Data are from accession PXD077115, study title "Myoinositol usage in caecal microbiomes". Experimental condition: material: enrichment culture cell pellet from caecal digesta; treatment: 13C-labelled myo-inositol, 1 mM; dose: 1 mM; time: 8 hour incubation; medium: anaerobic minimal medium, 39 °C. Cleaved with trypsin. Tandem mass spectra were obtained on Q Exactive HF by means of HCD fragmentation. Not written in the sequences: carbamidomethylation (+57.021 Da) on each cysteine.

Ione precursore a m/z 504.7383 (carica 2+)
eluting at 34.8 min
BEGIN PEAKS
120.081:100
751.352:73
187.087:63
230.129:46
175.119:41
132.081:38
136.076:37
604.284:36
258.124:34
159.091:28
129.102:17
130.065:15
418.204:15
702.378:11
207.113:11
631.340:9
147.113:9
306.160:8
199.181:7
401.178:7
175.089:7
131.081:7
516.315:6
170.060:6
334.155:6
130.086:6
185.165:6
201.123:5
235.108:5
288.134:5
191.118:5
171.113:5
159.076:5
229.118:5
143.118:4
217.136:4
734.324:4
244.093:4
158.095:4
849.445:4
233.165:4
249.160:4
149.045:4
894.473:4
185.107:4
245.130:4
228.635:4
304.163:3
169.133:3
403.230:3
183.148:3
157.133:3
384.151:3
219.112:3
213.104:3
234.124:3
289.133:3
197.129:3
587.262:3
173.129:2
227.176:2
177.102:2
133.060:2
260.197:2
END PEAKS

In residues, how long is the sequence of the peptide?
Residues: 7.

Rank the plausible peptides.
AWFWNER [secure, 99%]

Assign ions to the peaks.
y1 175.12, y2 304.16, y3 418.20, y4 604.28, y5 751.35, b2 258.12, y1-NH3 158.10, y3-NH3 401.18, y4-NH3 587.26, y5-NH3 734.32, a2 230.13, int. NE 244.09, int. WF-CO 306.16, int. WF 334.16, imm F 120.08, imm W 159.09

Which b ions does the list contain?
b2.

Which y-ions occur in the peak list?
y1, y2, y3, y4 and y5.

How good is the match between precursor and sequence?
Against the calculated m/z of 504.7380, the error is +0.7 ppm.

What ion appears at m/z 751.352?
m/z 751.352 corresponds to y5, i.e. the last 5 residues (FWNER), charge 1+.